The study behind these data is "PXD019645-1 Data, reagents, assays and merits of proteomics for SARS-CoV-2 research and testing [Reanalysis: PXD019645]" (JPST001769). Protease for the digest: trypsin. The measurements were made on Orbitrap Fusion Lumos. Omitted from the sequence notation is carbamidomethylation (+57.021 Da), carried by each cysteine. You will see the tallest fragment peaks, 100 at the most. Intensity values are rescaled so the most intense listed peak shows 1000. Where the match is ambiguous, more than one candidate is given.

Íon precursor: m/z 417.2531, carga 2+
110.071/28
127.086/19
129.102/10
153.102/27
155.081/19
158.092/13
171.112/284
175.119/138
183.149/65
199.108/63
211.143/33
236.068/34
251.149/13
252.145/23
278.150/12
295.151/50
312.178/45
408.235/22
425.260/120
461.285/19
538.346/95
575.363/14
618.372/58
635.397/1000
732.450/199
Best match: TPPIIHR
Assignment confidence: 0.99
Modifications: none; Formula: C38H64N12O9; Share of listed intensity explained: 94%; Residues whose order the peaks leave open: none
Ions assigned:
mz,ion
110.071,immonium H
158.092,y1-NH3
171.112,a2
175.119,y1
183.149,int PI-CO
199.108,b2
211.143,int PI
251.149,int IH
278.150,b3-H2O
295.151,y2-NH3
312.178,y2
408.235,y3-NH3
425.260,y3
461.285,int PIIH
538.346,y4
618.372,y5-NH3
635.397,y5
732.450,y6